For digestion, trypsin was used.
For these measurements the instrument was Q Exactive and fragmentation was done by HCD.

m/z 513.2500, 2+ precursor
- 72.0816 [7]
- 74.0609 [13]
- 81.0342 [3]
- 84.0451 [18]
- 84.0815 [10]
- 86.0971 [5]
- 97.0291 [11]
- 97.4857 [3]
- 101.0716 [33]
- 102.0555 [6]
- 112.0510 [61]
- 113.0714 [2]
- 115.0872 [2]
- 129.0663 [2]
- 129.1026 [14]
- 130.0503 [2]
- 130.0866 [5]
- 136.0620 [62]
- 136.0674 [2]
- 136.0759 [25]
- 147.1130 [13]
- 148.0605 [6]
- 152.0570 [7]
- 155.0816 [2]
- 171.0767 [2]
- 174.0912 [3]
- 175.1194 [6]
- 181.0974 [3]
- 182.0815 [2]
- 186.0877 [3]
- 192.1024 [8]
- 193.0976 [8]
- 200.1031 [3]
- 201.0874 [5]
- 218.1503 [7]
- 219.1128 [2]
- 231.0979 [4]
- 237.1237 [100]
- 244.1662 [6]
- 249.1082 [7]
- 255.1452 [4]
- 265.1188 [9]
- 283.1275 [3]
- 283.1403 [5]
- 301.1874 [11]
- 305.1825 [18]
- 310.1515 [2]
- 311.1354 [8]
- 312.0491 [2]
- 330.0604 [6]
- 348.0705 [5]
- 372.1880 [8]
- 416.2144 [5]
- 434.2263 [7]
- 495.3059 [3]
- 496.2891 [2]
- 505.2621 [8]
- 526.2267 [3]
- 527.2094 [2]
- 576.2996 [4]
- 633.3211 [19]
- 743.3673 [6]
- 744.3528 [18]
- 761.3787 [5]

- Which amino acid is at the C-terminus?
  Lysine (K)

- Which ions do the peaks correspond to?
  147.1130 is y1, 218.1503 is y2, 305.1825 is y3, 434.2263 is y4, 505.2621 is y5, 576.2996 is y6, 633.3211 is y7, 761.3787 is y8, 265.1188 is b2, 129.1026 is y1-H2O, 130.0866 is y1-NH3, 416.2144 is y4-H2O, 743.3673 is y8-H2O, 744.3528 is y8-NH3, 372.1880 is y8-H2O²⁺, 74.0609 is a1, 237.1237 is a2, 129.0663 is int. GA, 186.0877 is int. QG, 200.1031 is int. GAA, 201.0874 is int. AE, 84.0451 is immonium E-H2O, 84.0815 is immonium K-NH3, 101.0716 is immonium Q, 102.0555 is immonium E, 136.0759 is immonium Y

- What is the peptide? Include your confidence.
  - TYQGAAESAK (99%)

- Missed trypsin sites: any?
  None present.